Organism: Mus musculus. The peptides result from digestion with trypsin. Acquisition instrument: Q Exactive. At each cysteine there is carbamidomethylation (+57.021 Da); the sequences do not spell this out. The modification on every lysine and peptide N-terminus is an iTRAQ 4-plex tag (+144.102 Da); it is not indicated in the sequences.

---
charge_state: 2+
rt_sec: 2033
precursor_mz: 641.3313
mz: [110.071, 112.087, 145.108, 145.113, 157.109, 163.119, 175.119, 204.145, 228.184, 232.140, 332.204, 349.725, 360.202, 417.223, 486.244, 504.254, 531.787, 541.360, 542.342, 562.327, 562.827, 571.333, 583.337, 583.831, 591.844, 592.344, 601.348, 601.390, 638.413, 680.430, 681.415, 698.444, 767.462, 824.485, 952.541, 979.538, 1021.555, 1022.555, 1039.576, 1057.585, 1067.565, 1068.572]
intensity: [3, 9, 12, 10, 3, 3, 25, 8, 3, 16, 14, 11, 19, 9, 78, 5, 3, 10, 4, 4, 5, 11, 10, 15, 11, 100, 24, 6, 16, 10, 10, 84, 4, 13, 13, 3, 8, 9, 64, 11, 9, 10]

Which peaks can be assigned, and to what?
y1 +R at 175.119, y4 +PGK at 601.390, y5 +P at 698.444, y5(2+) at 349.725, b1 +S at 232.140, b3 +GA at 360.202, b4 +G at 417.223, y1-H2O at 157.109, y5-NH3 at 681.415, y6-H3PO4 at 767.462, y7-H3PO4 at 824.485, y9-H3PO4 at 952.541, b5-H3PO4 at 486.244, a1 at 204.145, a3 at 332.204, precursor-H3PO4(2+) at 592.344, immonium R-NH3 at 112.087, tag ion at 145.108

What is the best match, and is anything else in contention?
SGAGS[Phospho]PPGKR, secure, 99%

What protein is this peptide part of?
Serine/arginine repetitive matrix protein 2 (Srrm2, Q8BTI8), residues 1175 to 1184.